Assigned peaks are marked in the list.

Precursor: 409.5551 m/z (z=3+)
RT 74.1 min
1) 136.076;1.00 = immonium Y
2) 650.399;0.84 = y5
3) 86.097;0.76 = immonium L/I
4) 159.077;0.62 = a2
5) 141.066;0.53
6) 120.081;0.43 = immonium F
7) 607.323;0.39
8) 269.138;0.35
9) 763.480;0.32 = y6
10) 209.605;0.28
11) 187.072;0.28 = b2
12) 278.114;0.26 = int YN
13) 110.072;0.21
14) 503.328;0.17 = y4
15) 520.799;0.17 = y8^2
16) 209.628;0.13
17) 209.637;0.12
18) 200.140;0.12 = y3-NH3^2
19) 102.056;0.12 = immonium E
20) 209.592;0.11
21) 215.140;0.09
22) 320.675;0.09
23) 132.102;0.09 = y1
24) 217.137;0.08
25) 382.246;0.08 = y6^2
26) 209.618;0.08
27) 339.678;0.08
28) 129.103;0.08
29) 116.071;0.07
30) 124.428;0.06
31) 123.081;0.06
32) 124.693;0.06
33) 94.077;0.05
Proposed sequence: GEYNLFSRKI
Assignment confidence: firm, 99%
Formula: C56H87N15O16
Calculated monoisotopic mass: 1225.6455 Da
Mass error: -1.7 ppm
Intensity explained: 64%
Bonds covered: 5 of 9
From protein: Protein TASOR (TASOR, Q9UK61)
Location: 1023-1032
Species: Homo sapiens
Precursor neutral mass: 1225.643 Da
Order taken from the database: G1-E2, Y3-N4, S7-K9

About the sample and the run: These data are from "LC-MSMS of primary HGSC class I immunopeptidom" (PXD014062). The sample was sourced from Homo sapiens. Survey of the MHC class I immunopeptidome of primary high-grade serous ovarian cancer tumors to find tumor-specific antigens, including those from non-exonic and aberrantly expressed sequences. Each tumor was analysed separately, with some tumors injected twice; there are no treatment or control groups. A protease was not used on the sample before the peptides were measured. Mass spectrometer used: Q Exactive HF.